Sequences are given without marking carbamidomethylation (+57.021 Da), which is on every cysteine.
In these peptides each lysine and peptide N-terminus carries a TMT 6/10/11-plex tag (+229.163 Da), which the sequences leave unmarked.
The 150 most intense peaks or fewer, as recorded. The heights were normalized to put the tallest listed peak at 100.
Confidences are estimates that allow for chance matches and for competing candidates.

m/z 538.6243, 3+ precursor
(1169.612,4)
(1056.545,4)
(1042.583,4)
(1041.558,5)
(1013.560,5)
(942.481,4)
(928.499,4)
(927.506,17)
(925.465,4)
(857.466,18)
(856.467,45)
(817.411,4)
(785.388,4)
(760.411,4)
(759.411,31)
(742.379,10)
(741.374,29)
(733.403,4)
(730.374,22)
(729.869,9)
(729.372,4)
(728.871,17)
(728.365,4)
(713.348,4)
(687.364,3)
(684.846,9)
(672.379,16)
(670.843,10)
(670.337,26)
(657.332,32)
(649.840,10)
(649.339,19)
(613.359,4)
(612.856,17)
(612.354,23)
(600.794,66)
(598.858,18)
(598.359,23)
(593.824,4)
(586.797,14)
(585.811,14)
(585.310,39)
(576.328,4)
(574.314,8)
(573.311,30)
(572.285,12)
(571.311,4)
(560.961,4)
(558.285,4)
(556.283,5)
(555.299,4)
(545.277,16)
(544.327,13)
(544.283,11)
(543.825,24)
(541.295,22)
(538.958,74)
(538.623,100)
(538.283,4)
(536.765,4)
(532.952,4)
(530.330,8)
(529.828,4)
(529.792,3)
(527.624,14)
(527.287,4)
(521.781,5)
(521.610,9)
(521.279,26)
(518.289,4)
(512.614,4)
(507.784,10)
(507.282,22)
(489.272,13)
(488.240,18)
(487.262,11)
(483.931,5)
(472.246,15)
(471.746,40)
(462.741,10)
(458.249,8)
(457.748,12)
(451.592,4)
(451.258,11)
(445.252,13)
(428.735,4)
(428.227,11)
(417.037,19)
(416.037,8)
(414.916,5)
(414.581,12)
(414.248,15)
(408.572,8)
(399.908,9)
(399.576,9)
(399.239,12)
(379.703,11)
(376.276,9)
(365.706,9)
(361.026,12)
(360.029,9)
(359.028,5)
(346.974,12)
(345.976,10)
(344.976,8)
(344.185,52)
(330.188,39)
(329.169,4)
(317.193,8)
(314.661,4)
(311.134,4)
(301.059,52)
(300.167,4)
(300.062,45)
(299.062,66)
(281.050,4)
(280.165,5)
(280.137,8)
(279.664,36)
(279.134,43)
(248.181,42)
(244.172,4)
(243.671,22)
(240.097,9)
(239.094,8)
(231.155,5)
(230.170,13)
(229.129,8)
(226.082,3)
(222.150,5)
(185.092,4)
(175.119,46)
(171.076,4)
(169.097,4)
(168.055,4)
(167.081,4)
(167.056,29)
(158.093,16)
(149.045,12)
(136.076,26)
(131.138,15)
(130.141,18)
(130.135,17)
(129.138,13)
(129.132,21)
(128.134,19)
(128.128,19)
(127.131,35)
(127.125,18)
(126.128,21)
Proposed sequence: GRDEAPSVQQAAR 99%
Theoretical neutral mass: 1612.8484 Da
Mass error: +1.6 ppm
Matched intensity: 48%
Cleavages seen: 10 of 12
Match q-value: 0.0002
Protein match: PML-RARA-regulated adapter molecule 1 (PRAM1, Q96QH2)
Residues: 524-536
Labelled peaks: y(1) at 175.119; y(3) at 317.193; y(4) at 445.252; y(5) at 573.311; y(6) at 672.379; y(7) at 759.411; y(8) at 856.467; y(8)^2 at 428.735; y(9) at 927.506; y(10) at 1056.545; b(2)^2 at 222.150; b(3)^2 at 279.664; b(4) at 687.364; b(4)^2 at 344.185; b(5)^2 at 379.703; b(6)^2 at 428.227; b(7) at 942.481; b(7)^2 at 471.746; b(8) at 1041.558; b(8)^2 at 521.279; b(9) at 1169.612; b(9)^2 at 585.310; b(10)^2 at 649.339; y(1)-NH3 at 158.093; y(2)-NH3 at 229.129; y(3)-NH3 at 300.167; y(5)-NH3 at 556.283; b(3)-NH3 at 541.295; b(4)-NH3 at 670.337; b(5)-NH3 at 741.374; b(7)-NH3 at 925.465; b(7)-H2O^2 at 462.741; a(3) at 530.330; a(8) at 1013.560; precursor-NH3^3 at 532.952; precursor^3 at 538.623; intact tag at 230.170; reporter at 126.128; reporter at 127.125; reporter at 127.131; reporter at 128.128; reporter at 128.134; reporter at 129.132; reporter at 129.138; reporter at 130.135; reporter at 130.141; reporter at 131.138; b(3)^2 13C at 280.165; b(7)^2 13C at 472.246; b(8)^2 13C at 521.781; precursor^3 13C at 538.958; y(5) 13C at 574.314; b(9)^2 13C at 585.811; b(10)^2 13C at 649.840; b(5)-NH3 13C at 742.379; y(7) 13C at 760.411; y(8) 13C at 857.466

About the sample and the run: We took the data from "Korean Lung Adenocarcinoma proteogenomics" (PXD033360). The sample originates from Homo sapiens. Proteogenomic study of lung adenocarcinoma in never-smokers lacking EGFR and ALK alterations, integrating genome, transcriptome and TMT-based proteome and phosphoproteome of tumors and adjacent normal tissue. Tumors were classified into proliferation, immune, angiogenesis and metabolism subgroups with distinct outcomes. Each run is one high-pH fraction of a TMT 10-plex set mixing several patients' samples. Recorded for this sample: material: lung tissue; clinical group: never-smoker lung adenocarcinoma without EGFR or ALK alteration; extract: tryptic peptides, high-pH reversed-phase fraction, global proteome; fraction: 9. Cleaved with trypsin. Data were collected with HCD fragmentation on Q Exactive.